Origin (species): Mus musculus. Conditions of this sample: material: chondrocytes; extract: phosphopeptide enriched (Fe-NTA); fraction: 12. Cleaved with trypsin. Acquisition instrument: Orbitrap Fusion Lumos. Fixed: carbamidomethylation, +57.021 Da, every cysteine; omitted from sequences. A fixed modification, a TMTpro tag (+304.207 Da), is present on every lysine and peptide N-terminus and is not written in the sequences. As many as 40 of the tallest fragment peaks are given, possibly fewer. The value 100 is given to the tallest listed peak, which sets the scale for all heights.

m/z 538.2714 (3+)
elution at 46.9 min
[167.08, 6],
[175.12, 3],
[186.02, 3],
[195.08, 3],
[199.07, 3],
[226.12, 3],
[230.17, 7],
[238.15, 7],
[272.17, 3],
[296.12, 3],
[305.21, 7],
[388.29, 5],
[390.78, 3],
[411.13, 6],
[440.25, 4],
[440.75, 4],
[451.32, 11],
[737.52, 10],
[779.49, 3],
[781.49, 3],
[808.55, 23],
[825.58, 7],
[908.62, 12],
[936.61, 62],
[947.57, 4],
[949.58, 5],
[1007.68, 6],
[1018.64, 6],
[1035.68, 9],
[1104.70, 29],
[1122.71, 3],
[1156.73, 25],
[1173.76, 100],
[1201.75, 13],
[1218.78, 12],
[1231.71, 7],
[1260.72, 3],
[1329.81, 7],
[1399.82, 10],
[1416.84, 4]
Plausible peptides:
#1 KAQVS[+79.9663]PQS[+79.9663] (99%)
Mods: phosphorylation on S5 and phosphorylation on S8
Calculated mass: 1611.7920 Da
Matched intensity: 43%
Cleavages seen: 6 of 7
Residues whose order the peaks leave open: P6-Q7
Interpreted peaks: y1 186.02 | y3 411.13 | b1 737.52 | b2 808.55 | b3 936.61 | b4 1035.68 | b5-H3PO4 1104.70 | b6-H3PO4 1201.75 | b7-H3PO4 1329.81 | a3 908.62 | a4 1007.68 | int PQ 226.12 | tag ion 305.21